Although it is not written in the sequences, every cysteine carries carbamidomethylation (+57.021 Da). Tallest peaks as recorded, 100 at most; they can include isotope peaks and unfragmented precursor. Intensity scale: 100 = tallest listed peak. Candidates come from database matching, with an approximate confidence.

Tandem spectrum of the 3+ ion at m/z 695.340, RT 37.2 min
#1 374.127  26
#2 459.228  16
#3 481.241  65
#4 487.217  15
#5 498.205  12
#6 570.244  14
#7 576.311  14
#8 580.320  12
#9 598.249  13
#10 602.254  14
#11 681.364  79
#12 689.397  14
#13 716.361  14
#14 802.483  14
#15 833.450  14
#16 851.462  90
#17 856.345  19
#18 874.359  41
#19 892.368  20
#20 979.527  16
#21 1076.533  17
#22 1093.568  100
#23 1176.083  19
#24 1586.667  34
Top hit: EFDLDGNTVNQGLTVYGNK - 0.90
PTMs: none
Calculated monoisotopic mass: 2082.9858 Da
Intensity explained: 70%
Backbone bonds with an ion: 7 of 18
Neutral mass: 2082.998 Da
Ion assignments: 481.241 is y4 | 580.320 is y5 | 681.364 is y6 | 851.462 is y8 | 979.527 is y9 | 1093.568 is y10 | 892.368 is b8 | 833.450 is y8-H2O | 1076.533 is y10-NH3 | 487.217 is b4-H2O | 602.254 is b5-H2O | 874.359 is b8-H2O

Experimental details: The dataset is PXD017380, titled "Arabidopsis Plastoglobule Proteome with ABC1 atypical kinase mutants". Organism: Arabidopsis thaliana. Conditions of this sample: strain: Col-0; time: 2.5 weeks growth; medium: soil, 16 hour photoperiod. The digesting enzyme was trypsin. Acquired on Q Exactive.